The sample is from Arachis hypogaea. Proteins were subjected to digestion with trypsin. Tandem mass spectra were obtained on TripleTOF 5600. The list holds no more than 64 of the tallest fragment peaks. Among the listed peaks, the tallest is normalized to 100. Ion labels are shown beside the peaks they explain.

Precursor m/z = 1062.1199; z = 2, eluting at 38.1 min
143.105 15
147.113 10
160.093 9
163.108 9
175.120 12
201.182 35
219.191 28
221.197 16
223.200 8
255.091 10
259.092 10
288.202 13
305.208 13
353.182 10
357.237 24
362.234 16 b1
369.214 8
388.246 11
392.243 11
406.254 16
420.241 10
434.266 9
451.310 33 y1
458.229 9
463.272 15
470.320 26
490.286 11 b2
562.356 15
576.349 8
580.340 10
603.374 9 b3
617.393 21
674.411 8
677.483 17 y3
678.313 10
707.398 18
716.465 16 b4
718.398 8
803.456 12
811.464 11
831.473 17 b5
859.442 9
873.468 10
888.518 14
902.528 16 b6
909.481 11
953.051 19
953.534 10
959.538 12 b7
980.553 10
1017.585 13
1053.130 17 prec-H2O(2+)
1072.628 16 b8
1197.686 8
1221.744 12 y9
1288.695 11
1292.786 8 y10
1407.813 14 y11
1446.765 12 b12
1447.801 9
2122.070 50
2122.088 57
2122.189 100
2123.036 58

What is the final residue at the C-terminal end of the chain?
That is lysine (K).

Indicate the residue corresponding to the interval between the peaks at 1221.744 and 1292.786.
The interval measures 71.042 and matches alanine (A), residue mass 71.037.

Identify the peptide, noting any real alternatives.
[+304.2054]-GQLIDAGITSADILK[+304.2054]
Assignment confidence: 99%